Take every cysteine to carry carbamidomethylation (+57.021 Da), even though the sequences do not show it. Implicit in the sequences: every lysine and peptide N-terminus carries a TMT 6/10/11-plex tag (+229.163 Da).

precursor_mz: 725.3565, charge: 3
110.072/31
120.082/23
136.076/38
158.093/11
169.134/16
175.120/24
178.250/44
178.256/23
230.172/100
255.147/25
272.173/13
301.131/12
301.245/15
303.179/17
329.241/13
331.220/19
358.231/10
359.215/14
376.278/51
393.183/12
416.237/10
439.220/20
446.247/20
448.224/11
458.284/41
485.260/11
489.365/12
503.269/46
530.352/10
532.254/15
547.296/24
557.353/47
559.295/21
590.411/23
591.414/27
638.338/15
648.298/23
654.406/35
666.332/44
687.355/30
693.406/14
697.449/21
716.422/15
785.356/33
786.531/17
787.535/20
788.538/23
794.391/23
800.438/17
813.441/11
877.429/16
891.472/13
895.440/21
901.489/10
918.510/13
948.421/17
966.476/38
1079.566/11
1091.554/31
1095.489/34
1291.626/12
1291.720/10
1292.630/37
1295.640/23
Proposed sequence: GESYQTAIFYHSEEQR, probability 99%
Mods: only the fixed ones
Calculated mass: 2173.0279 Da
Share of listed intensity explained: 40%
From protein: Multifunctional fusion protein (msrA, B8FW60)
Protein positions: 97-112
Organism: Desulfitobacterium hafniense
Residues the ladder does not order: G1-E2, S12-E14
Annotation:
110.072/31 imm(H)
120.082/23 imm(F)
136.076/38 imm(Y)
158.093/11 y(1)-NH3
169.134/16 ?
175.120/24 y(1)
178.250/44 ?
178.256/23 ?
230.172/100 whole tag
255.147/25 ?
272.173/13 ?
301.131/12 ?
301.245/15 ?
303.179/17 y(2)
329.241/13 ?
331.220/19 ?
358.231/10 ?
359.215/14 ?
376.278/51 ?
393.183/12 y(6)^2
416.237/10 b(2)
439.220/20 ?
446.247/20 ?
448.224/11 ?
458.284/41 ?
485.260/11 b(3)-H2O
489.365/12 ?
503.269/46 b(3)
530.352/10 ?
532.254/15 ?
547.296/24 ?
557.353/47 ?
559.295/21 ?
590.411/23 ?
591.414/27 ?
638.338/15 a(4)
648.298/23 y(5)
654.406/35 ?
666.332/44 b(4)
687.355/30 ?
693.406/14 ?
697.449/21 ?
716.422/15 ?
785.356/33 y(6)
786.531/17 ?
787.535/20 ?
788.538/23 ?
794.391/23 b(5)
800.438/17 ?
813.441/11 ?
877.429/16 b(6)-H2O
891.472/13 ?
895.440/21 b(6)
901.489/10 ?
918.510/13 ?
948.421/17 y(7)
966.476/38 b(7)
1079.566/11 b(8)
1091.554/31 ?
1095.489/34 y(8)
1291.626/12 ?
1291.720/10 ?
1292.630/37 ?
1295.640/23 ?

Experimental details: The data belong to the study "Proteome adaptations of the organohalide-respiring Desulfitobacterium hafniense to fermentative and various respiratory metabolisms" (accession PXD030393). The sample under study is from Desulfitobacterium hafniense DCB-2. Recorded for this sample: strain: DCB-2; material: cells; extract: OFF-Gel peptide fraction; fraction: 02. Protease: trypsin. Instrument = Orbitrap Fusion Lumos; fragmentation = HCD.